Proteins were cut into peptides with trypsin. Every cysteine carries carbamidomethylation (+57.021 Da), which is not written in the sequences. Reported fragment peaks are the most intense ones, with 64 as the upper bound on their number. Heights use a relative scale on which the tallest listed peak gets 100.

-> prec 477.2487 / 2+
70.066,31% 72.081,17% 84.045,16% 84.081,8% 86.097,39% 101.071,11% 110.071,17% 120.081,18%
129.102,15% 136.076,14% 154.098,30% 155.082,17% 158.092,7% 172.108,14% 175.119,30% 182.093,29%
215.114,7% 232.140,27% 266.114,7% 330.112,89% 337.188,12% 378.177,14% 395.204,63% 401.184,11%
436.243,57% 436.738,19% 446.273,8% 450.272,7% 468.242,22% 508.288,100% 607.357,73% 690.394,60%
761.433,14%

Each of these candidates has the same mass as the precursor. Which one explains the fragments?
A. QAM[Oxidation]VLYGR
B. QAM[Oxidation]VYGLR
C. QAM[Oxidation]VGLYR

(A)
b and y ions matched in the spectrum: 5 for A, 3 for B and 3 for C.

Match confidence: almost certain
Marked peaks:
72.08 → imm. V
84.05 → imm. Q-NH3
86.10 → imm. L/I
101.07 → a1
136.08 → imm. Y
158.09 → y1-NH3
172.11 → a2
175.12 → y1
182.09 → b2-H2O
215.11 → y2-NH3
232.14 → y2
330.11 → b3-NH3
378.18 → y3-NH3
395.20 → y3
468.24 → parent-H2O++
508.29 → y4
607.36 → y5
690.39 → y6-CH4SO
761.43 → y7-CH4SO